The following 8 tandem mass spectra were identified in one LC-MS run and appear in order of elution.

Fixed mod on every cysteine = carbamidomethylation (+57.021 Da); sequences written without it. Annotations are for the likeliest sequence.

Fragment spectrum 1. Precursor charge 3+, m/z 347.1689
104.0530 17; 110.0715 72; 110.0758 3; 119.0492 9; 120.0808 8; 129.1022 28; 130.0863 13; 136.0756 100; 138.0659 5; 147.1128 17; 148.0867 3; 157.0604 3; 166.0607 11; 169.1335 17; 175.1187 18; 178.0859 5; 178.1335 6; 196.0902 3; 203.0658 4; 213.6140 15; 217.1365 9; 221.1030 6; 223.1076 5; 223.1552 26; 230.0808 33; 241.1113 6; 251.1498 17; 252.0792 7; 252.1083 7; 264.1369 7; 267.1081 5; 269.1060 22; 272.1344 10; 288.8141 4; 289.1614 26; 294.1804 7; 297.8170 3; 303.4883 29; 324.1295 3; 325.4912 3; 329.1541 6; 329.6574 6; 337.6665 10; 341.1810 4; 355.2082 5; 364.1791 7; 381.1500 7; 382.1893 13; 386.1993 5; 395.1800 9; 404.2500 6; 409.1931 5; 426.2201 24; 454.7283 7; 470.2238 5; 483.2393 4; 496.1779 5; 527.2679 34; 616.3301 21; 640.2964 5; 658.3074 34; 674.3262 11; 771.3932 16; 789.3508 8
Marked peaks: 175.12 y(1) | 289.16 y(2) | 426.22 y(3) | 213.61 y(3) 2+ | 527.27 y(4) | 264.14 y(4) 2+ | 658.31 y(5) | 329.66 y(5) 2+ | 771.39 y(6) | 386.20 y(6) 2+ | 454.73 y(7) 2+ | 303.49 y(7) 3+ | 269.11 b(2) | 382.19 b(3) | 272.13 y(2)-NH3 | 409.19 y(3)-NH3 | 640.30 y(5)-H2O | 364.18 b(3)-H2O | 241.11 a(2) | 223.16 HL-CO internal | 251.15 HL internal | 252.11 HN internal | 483.24 HLMT internal | 104.05 Imm-M | 110.07 Imm-H
Matches:
1) MHLMTHNR, very high, 99%
Modifications: none | Precursor error: -0.3 ppm | Bonds covered: 7 of 7 | Order not shown by the fragments: none

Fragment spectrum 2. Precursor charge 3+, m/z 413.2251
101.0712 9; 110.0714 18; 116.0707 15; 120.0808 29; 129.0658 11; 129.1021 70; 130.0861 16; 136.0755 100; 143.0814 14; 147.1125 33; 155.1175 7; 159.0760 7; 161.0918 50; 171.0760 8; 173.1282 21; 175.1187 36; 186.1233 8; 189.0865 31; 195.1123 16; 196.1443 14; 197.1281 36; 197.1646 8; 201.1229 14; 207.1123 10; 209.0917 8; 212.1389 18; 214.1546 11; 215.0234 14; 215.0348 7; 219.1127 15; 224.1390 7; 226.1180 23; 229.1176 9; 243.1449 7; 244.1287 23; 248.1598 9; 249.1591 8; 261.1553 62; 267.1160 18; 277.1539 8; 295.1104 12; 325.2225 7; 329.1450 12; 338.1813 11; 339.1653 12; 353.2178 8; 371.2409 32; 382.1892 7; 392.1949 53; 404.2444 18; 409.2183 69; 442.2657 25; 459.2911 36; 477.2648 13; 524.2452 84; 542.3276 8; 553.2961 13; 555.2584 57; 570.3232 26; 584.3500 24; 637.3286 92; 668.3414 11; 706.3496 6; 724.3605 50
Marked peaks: 147.11 y(1) | 261.16 y(2) | 392.19 y(3) | 555.26 y(4) | 668.34 y(5) | 442.27 b(4) | 570.32 b(5) | 129.10 y(1)-H2O | 130.09 y(1)-NH3 | 243.14 y(2)-H2O | 244.13 y(2)-NH3 | 353.22 b(3)-H2O | 553.30 b(5)-NH3 | 277.15 b(5)-NH3 2+ | 542.33 a(5) | 329.15 EAQ internal | 101.07 Imm-Q | 136.08 Imm-Y
Matches:
1) KIEAQIYMNK, very high, 99%
Modifications: none | Precursor error: -0.1 ppm | Bonds covered: 6 of 9 | Order not shown by the fragments: K1-A4

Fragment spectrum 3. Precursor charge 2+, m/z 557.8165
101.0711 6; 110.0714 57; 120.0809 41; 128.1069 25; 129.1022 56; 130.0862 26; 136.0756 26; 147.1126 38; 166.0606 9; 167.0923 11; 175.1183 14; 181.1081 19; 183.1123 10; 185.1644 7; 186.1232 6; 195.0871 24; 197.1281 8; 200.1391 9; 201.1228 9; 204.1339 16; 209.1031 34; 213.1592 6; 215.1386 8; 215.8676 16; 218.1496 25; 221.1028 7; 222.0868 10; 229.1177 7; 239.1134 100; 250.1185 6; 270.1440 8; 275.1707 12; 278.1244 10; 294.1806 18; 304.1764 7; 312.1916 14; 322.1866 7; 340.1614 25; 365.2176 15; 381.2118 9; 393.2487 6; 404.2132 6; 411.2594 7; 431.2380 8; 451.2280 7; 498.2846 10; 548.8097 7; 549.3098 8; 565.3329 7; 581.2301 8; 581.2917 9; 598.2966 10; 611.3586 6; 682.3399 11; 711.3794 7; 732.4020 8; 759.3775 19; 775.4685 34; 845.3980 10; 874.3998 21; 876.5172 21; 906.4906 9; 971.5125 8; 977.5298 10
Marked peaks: 147.11 y(1) | 218.15 y(2) | 365.22 y(3) | 565.33 y(5) | 775.47 y(7) | 876.52 y(8) | 239.11 b(2) | 340.16 b(3) | 129.10 y(1)-H2O | 130.09 y(1)-NH3 | 200.14 y(2)-H2O | 201.12 y(2)-NH3 | 498.28 y(9)-H2O 2+ | 221.10 b(2)-H2O | 732.40 b(7)-H2O | 548.81 precursor-H2O 2+ | 197.13 LT-H2O internal | 215.14 LT internal | 294.18 TPL-H2O internal | 312.19 TPL internal | 411.26 PLTV internal | 110.07 Imm-H | 120.08 Imm-F | 549.31 precursor-H2O 2+ iso1
Matches:
1) THTPLTVFAK, very high, 99%
Modifications: none | Precursor error: +0.2 ppm | Bonds covered: 6 of 9 | Order not shown by the fragments: T1-H2, P4-L5, T6-V7

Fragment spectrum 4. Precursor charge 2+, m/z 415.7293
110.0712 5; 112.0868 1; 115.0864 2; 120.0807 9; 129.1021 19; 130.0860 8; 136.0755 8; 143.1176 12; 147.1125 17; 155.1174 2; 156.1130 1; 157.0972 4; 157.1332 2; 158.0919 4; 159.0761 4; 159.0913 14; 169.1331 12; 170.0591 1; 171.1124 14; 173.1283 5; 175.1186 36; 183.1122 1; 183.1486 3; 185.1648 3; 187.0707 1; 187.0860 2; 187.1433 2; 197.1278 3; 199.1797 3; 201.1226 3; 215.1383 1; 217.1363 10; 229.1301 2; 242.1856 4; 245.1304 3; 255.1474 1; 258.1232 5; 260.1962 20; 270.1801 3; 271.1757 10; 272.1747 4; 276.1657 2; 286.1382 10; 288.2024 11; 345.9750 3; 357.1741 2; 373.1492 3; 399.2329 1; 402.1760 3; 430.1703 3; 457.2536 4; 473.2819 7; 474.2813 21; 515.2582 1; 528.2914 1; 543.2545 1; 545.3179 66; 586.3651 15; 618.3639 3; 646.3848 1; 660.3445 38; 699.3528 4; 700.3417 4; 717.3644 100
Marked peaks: 175.12 y(1) | 288.20 y(2) | 474.28 y(3) | 545.32 y(4) | 660.34 y(5) | 717.36 y(6) | 171.11 b(2) | 286.14 b(3) | 357.17 b(4) | 543.25 b(5) | 158.09 y(1)-NH3 | 271.18 y(2)-NH3 | 457.25 y(3)-NH3 | 528.29 y(4)-NH3 | 699.35 y(6)-H2O | 700.34 y(6)-NH3 | 143.12 a(2) | 515.26 a(5) | 159.08 DA-CO internal | 187.07 DA internal | 258.12 AW internal | 373.15 DAW internal | 430.17 GDAW internal | 112.09 Imm-R-NH3 | 159.09 Imm-W
Matches:
1) LGDAWLR, very high, 99%
Modifications: none | Precursor error: -0.7 ppm | Bonds covered: 6 of 6 | Order not shown by the fragments: none

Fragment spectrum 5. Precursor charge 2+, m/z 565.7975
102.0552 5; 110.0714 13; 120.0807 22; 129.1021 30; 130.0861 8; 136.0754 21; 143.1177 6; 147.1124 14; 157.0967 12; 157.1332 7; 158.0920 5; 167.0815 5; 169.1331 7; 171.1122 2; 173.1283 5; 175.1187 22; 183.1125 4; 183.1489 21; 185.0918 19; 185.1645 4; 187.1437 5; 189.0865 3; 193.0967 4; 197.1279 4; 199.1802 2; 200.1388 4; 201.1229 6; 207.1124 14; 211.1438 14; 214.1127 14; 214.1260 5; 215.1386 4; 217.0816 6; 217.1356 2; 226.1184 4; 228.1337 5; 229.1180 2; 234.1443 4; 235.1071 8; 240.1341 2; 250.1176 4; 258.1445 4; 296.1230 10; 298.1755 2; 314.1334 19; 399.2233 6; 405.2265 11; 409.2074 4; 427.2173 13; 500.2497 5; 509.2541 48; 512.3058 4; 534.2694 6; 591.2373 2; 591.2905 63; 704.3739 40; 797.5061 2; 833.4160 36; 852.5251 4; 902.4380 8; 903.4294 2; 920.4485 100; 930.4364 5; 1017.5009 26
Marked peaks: 175.12 y(1) | 405.23 y(3) | 534.27 y(4) | 591.29 y(5) | 704.37 y(6) | 833.42 y(7) | 920.45 y(8) | 1017.50 y(9) | 509.25 y(9) 2+ | 211.14 b(2) | 298.18 b(3) | 427.22 b(4) | 158.09 y(1)-NH3 | 902.44 y(8)-H2O | 903.43 y(8)-NH3 | 500.25 y(9)-H2O 2+ | 409.21 b(4)-H2O | 183.15 a(2) | 399.22 a(4) | 143.12 IG-CO internal | 157.10 PS-CO internal | 167.08 PS-H2O internal | 171.11 IG internal | 185.09 PS internal | 189.09 SE-CO internal | 217.08 SE internal | 296.12 PSE-H2O internal | 314.13 PSE internal | 102.06 Imm-E
Matches:
1) LPSEIGEMVR, very high, 99%
Modifications: none | Precursor error: +0.3 ppm | Bonds covered: 8 of 9 | Order not shown by the fragments: M8-V9

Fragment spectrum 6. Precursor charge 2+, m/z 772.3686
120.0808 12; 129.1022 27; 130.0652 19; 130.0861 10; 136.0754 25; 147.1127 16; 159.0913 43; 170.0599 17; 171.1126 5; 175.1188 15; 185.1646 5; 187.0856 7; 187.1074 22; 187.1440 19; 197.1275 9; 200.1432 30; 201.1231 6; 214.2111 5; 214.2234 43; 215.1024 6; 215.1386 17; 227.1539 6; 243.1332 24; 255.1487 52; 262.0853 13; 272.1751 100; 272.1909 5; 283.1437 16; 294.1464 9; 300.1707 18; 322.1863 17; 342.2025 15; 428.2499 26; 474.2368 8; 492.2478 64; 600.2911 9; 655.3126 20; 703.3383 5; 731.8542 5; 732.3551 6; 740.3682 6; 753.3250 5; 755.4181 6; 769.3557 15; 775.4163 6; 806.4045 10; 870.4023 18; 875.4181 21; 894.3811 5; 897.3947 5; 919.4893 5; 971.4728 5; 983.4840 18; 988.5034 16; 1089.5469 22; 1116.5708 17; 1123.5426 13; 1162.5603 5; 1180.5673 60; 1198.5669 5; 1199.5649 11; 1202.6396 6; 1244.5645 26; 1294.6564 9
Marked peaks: 147.11 y(1) | 294.15 y(2) | 492.25 y(4) | 655.31 y(5) | 769.36 y(6) | 870.40 y(7) | 983.48 y(8) | 1244.56 y(11) | 300.17 b(2) | 129.10 y(1)-H2O | 130.09 y(1)-NH3 | 428.25 y(4)-CH4SO | 474.24 y(4)-H2O | 806.40 y(7)-CH4SO | 919.49 y(8)-CH4SO | 1123.54 y(10)-CH4SO | 1180.57 y(11)-CH4SO | 272.18 a(2) | 740.37 precursor-CH4SO 2+ | 262.09 GGM[Oxidation] internal | 136.08 Imm-Y | 159.09 Imm-W
Matches:
1) WLGGM[Oxidation]LTNYPTM[Oxidation]K, very high, 99%
Modifications: oxidation on M5 and oxidation on M12 | Precursor error: +1.0 ppm | Bonds covered: 8 of 12 | Order not shown by the fragments: W1-L2, G3-M5, P10-T11

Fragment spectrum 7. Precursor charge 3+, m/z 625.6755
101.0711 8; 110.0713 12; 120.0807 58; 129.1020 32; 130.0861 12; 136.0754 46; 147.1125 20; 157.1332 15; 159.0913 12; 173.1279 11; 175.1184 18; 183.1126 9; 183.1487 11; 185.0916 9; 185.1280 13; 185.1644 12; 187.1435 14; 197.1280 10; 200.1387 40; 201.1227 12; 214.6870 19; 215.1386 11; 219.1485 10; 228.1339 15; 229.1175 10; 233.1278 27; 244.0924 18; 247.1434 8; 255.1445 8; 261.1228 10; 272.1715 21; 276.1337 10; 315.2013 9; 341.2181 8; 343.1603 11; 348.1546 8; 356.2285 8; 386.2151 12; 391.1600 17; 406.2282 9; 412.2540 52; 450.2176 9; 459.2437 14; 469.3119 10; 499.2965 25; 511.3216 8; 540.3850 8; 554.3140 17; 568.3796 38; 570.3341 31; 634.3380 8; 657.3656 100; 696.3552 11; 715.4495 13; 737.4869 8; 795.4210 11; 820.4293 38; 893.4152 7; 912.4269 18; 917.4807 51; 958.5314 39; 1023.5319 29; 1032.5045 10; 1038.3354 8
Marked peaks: 175.12 y(1) | 272.17 y(2) | 386.22 y(3) | 499.30 y(4) | 570.33 y(5) | 657.37 y(6) | 820.43 y(7) | 917.48 y(8) | 459.24 y(8) 2+ | 1032.50 y(9) | 356.23 b(3) | 469.31 b(4) | 568.38 b(5) | 715.45 b(6) | 958.53 b(8) | 255.14 y(2)-NH3 | 540.39 a(5) | 157.13 AL-CO internal | 185.13 AL internal | 200.14 VQ-CO internal | 219.15 VF-CO internal | 228.13 VQ internal | 233.13 PY-CO internal | 244.09 QD internal | 247.14 VF internal | 261.12 PY internal | 276.13 FQ internal | 341.22 VQI internal | 348.15 PYS internal | 391.16 FQD internal | 101.07 Imm-Q | 120.08 Imm-F | 136.08 Imm-Y
Matches:
1) KVQIVFQDPYSALNPR, very high, 99%
Modifications: none | Precursor error: -0.2 ppm | Bonds covered: 13 of 15 | Order not shown by the fragments: K1-Q3

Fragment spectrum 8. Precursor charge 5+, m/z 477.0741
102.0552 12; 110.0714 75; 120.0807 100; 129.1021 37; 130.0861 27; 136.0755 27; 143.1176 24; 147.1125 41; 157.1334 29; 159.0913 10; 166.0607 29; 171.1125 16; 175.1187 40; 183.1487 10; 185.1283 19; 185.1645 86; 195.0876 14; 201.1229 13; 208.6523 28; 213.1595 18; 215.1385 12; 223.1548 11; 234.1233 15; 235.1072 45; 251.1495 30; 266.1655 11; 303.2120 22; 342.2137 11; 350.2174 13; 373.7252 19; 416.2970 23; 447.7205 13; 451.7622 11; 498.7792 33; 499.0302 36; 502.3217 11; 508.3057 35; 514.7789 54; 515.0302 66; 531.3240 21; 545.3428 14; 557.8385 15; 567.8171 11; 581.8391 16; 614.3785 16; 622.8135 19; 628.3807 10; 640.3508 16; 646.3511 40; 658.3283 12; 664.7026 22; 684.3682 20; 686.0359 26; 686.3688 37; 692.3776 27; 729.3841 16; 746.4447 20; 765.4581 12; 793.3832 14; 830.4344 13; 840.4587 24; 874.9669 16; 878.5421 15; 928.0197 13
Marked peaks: 175.12 y(1) | 303.21 y(2) | 416.30 y(3) | 208.65 y(3) 2+ | 531.32 y(4) | 266.17 y(4) 2+ | 646.35 y(5) | 793.38 y(6) | 447.72 y(7) 2+ | 874.97 y(14) 2+ | 640.35 y(16) 3+ | 686.04 y(17) 3+ | 213.16 b(2) | 557.84 b(10) 2+ | 614.38 b(11) 2+ | 729.38 y(6)-CH4SO | 830.43 y(7)-CH4SO | 185.16 a(2) | 350.22 VIH internal | 102.06 Imm-E | 110.07 Imm-H | 120.08 Imm-F | 686.37 y(17) 3+ iso1
Matches:
1) LVIHGLVERPLIFTM[Oxidation]DDLKR, very high, 99%
Modifications: oxidation on M15 | Precursor error: +1.7 ppm | Bonds covered: 13 of 19 | Order not shown by the fragments: L1-V2, G5-L6, V7-P10, I12-F13

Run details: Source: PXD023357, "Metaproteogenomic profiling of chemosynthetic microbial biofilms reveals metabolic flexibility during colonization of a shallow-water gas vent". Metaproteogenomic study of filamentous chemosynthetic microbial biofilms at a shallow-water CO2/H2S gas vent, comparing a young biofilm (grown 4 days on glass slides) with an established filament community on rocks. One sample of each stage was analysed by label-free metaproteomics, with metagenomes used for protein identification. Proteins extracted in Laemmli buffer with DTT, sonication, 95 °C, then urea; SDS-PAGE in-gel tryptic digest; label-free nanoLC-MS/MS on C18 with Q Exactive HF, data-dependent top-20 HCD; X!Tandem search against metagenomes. Experimental condition: organism: microbial mat metagenome (Epsilon- and Gammaproteobacteria); material: filamentous microbial biofilm; setting: shallow-water marine gas vent, about 3 m depth; extract: total protein, Laemmli buffer and urea, in-gel trypsin digest; method: label-free nanoLC-MS/MS, C18, Q Exactive HF, data-dependent acquisition. Protein digestion was performed with trypsin.